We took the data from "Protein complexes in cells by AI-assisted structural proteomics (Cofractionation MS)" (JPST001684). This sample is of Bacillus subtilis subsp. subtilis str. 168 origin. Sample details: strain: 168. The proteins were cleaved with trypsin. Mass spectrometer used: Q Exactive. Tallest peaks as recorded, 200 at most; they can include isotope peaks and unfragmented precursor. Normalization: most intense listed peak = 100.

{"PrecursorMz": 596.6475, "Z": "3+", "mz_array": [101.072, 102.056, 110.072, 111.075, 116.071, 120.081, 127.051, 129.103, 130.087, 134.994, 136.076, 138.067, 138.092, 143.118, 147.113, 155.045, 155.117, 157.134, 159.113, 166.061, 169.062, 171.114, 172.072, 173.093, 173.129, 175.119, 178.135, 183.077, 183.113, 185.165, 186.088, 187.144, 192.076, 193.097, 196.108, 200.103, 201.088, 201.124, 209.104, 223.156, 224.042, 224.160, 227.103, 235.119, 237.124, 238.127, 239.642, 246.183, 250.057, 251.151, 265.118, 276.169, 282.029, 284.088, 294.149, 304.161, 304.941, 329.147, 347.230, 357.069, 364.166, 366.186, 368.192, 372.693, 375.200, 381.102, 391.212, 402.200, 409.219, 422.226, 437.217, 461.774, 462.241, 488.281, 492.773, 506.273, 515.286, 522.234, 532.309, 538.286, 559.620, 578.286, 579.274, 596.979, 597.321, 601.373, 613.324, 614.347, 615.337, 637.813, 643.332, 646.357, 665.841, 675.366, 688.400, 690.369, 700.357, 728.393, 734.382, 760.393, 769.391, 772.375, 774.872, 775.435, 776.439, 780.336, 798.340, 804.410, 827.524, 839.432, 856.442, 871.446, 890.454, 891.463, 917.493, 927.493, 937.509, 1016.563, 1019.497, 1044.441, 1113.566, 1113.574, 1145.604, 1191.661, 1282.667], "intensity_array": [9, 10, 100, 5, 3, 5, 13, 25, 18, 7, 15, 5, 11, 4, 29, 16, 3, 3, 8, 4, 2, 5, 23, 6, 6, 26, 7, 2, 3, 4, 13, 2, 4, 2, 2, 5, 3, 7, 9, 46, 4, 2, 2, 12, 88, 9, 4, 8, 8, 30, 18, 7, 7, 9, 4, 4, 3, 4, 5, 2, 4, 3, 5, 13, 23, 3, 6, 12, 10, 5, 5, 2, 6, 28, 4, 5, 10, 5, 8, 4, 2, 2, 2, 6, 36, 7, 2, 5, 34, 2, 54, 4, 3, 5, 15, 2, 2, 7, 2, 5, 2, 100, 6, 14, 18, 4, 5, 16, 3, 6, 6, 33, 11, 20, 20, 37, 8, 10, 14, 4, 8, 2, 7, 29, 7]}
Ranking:
1) HIGTPHEVLEE(me)GQTVK (90%)
Modified residues: methylation on E11
Molecular formula: C78H126N22O26
Monoisotopic mass: 1786.9214 Da
Precursor error: -0.4 ppm
Intensity explained: 48%
Protein: Small ribosomal subunit protein bS1 homolog (ypfD, P38494)
Residues: 309-324
Species: Bacillus subtilis
Precursor neutral mass: 1786.921 Da
Order not fixed by the main ion series: H1-I2, G3-T4, G12-Q13
Explained peaks: 101.07 -> imm Q; 102.06 -> imm E; 110.07 -> imm H; 111.08 -> imm H M+1; 129.10 -> y1-H2O; 130.09 -> y1-NH3; 143.12 -> internal IG-CO; 147.11 -> y1; 171.11 -> internal IG; 173.09 -> internal E(me)G-CO; 173.13 -> internal TV-CO; 183.08 -> internal E(me)G-H2O; 183.11 -> internal TV-H2O; 186.09 -> internal GQ; 196.11 -> b4-H2O++; 201.09 -> internal E(me)G; 201.12 -> internal TV; 223.16 -> a2; 224.16 -> a2 M+1; 235.12 -> internal PH; 246.18 -> y2; 251.15 -> b2; 329.15 -> internal E(me)GQ; 347.23 -> y3; 391.21 -> b4-H2O; 409.22 -> b4; 506.27 -> b5; 515.29 -> y5-NH3; 532.31 -> y5; 615.34 -> a6; 643.33 -> b6; 675.37 -> y6; 690.37 -> y12++; 760.39 -> y14-H2O++; 769.39 -> y14++; 772.38 -> b7; 804.41 -> y7; 871.45 -> b8; 917.49 -> y8; 1016.56 -> y9; 1113.57 -> b10; 1145.60 -> y10; 1282.67 -> y11